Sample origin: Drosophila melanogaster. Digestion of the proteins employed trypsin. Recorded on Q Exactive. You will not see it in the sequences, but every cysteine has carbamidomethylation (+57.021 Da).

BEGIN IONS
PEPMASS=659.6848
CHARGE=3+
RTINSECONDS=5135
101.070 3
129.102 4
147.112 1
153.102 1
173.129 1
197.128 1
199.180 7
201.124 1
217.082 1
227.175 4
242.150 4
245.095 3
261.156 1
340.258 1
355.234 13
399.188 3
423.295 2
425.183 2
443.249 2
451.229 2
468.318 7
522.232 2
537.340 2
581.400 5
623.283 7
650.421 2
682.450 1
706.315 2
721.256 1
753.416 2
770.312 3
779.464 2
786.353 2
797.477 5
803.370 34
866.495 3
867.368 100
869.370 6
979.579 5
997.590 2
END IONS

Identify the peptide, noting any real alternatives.
#1 ILQLLTDLSIPM(ox)TCTNK [99%]

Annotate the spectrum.
y7 867.368
y7-CH4SO 803.370
b3 355.234
a2 199.180
b4 468.318
y5 623.283
b5 581.400
b7 797.477
b9-H2O 979.579
b2 227.175
LQ internal 242.150
y1-H2O 129.102
PM(ox) internal 245.095
Q immonium 101.070
y6 770.312
y4 522.232
b9 997.590
y7-H2O^2+ 425.183
y6-CH4SO 706.315
b7-H2O 779.464
LLTD internal 443.249
y2 261.156
LS internal 201.124
LS-CO internal 173.129
b6 682.450
y1 147.112
TD internal 217.082

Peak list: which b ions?
b2, b3, b4, b5, b6, b7 and b9.